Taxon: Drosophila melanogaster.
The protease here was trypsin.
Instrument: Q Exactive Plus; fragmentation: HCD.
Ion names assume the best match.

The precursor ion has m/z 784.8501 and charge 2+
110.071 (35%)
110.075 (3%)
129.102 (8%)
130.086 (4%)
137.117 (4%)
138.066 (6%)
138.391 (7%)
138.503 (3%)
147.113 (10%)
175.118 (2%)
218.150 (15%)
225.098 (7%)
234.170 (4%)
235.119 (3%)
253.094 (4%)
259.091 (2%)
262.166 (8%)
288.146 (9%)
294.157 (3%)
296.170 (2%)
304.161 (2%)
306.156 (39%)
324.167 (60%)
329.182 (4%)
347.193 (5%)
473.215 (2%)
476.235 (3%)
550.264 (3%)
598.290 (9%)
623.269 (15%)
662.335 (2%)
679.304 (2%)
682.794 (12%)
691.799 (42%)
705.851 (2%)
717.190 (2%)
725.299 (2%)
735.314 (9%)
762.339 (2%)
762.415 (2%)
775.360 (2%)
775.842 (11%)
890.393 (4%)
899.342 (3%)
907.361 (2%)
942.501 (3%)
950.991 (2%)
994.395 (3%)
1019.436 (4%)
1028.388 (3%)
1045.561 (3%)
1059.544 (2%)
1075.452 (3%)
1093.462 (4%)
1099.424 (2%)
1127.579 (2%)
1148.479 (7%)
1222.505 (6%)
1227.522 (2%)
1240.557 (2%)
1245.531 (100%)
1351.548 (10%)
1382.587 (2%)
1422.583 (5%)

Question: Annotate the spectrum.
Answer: 147.113 [y1], 218.150 [y2], 347.193 [y3], 476.235 [y4], 662.335 [y6], 890.393 [y7], 1019.436 [y8], 1148.479 [y9], 1245.531 [y10], 623.269 [y10 2+], 1382.587 [y11], 691.799 [y11 2+], 735.314 [y12 2+], 324.167 [b3], 550.264 [b5], 679.304 [b6], 907.361 [b7], 994.395 [b8], 1093.462 [b9], 1222.505 [b10], 1351.548 [b11], 1422.583 [b12], 129.102 [y1-H2O], 130.086 [y1-NH3], 329.182 [y3-H2O], 1227.522 [y10-H2O], 682.794 [y11-H2O 2+], 306.156 [b3-H2O], 1075.452 [b9-H2O], 296.170 [a3], 775.842 [precursor-H2O 2+], 225.098 [int(SH)], 235.119 [int(HP)], 259.091 [int(EE)], 110.071 [immonium H]

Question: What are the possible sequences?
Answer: VSHPEEC(+125.05)SVEEAK - 0.99

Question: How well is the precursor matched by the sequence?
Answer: Theoretical m/z = 784.8485, thus error = +2.0 ppm.